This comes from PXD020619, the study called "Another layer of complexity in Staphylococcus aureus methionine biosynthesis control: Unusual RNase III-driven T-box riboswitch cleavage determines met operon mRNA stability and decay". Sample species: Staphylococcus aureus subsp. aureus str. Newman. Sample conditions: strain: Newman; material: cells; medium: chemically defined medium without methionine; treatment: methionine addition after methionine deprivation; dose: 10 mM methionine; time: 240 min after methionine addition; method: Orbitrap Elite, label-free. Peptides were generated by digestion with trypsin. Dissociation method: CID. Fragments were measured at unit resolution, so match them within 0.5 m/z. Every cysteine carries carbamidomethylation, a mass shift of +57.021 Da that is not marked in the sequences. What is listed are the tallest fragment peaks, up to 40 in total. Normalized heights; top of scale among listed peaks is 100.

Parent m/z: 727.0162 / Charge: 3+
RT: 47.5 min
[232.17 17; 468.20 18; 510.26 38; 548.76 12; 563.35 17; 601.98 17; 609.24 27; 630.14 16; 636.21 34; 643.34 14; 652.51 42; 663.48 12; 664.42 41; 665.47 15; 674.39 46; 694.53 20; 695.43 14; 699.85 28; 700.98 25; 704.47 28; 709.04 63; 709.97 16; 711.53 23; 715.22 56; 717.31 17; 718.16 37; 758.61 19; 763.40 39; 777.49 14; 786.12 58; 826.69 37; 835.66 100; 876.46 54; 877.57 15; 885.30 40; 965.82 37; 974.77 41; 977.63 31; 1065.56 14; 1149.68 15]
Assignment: GTDHVVIGGNDHTLVTESDGR - near certain
Modified residues: none; Elemental formula: C89H143N29O35; Calculated monoisotopic mass: 2178.0301 Da; Organism: Staphylococcus aureus; Measured neutral mass: 2178.027 Da; Order not fixed by the main ion series: G1-T2, I7-D11, E17-D19, G20-R21
Peaks accounted for:
[232.17 17 y2; 468.20 18 unassigned; 510.26 38 b5; 548.76 12 y10-H2O++; 563.35 17 y5; 601.98 17 b12++; 609.24 27 b6; 630.14 16 unassigned; 636.21 34 y18+++; 643.34 14 b13-H2O++; 652.51 42 b13++; 663.48 12 unassigned; 664.42 41 y6; 665.47 15 y6 isotope; 674.39 46 y19+++; 694.53 20 unassigned; 695.43 14 unassigned; 699.85 28 b14-H2O++; 700.98 25 unassigned; 704.47 28 b7-H2O; 709.04 63 b14++; 709.97 16 unassigned; 711.53 23 unassigned; 715.22 56 unassigned; 717.31 17 unassigned; 718.16 37 unassigned; 758.61 19 b15++; 763.40 39 y7; 777.49 14 unassigned; 786.12 58 y15++; 826.69 37 unassigned; 835.66 100 y16++; 876.46 54 y8; 877.57 15 y8 isotope; 885.30 40 y17++; 965.82 37 unassigned; 974.77 41 b19++; 977.63 31 y9; 1065.56 14 b11; 1149.68 15 unassigned]